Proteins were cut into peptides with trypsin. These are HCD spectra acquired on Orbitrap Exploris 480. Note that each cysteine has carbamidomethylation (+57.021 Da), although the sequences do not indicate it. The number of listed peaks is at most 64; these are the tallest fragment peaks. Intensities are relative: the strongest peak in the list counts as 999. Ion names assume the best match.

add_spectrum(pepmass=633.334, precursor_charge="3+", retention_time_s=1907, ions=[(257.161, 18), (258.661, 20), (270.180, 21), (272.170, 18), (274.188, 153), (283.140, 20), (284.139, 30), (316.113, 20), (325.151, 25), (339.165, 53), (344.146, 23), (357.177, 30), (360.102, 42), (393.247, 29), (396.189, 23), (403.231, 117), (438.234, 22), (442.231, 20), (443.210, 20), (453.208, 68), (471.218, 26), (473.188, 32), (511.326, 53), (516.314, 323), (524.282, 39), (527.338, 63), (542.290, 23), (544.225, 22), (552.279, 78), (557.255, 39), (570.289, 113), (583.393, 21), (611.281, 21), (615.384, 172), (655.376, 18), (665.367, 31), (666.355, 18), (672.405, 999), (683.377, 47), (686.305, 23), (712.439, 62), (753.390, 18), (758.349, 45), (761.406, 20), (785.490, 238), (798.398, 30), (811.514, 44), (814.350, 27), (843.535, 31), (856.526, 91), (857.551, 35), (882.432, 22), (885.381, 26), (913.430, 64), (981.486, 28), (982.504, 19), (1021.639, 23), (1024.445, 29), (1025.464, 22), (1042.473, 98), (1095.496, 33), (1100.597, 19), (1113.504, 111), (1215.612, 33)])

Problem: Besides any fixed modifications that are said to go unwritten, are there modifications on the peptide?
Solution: The answer is no.

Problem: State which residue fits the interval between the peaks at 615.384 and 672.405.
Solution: The gap amounts to 57.021; the matching residue is glycine (G) at residue mass 57.021.

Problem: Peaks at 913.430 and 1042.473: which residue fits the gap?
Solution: Delta = 129.043; match: glutamate (E) (residue mass 129.043).

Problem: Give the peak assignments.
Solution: y2-NH3 = 257.16, y4²⁺ = 258.66, internal GVL = 270.18, y2 = 274.19, internal DEA = 316.11, b3-H2O = 339.17, internal LDD = 344.15, b3 = 357.18, internal DDE = 360.10, y7²⁺ = 393.25, b4-H2O = 396.19, y3 = 403.23, b5-H2O = 453.21, b5 = 471.22, internal LDDE = 473.19, y4 = 516.31, y10-NH3²⁺ = 542.29, b6-H2O = 552.28, b6 = 570.29, y5 = 615.38, y6-NH3 = 655.38, b7-H2O = 665.37, y6 = 672.41, b7 = 683.38, y7 = 785.49, b8 = 798.40, y8 = 856.53, b9 = 913.43, b10 = 1042.47, b11-H2O = 1095.50, y10 = 1100.60, b11 = 1113.50

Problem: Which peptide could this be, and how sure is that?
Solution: EVQGGVLDDEALGVIEVR
Estimated probability: 0.99

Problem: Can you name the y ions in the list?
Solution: y2, y3, y4, y5, y6, y7, y8 and y10.

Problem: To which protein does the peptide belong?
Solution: D-alanine--D-alanine ligase (ddl, Q1D0T3), residues 195 to 212.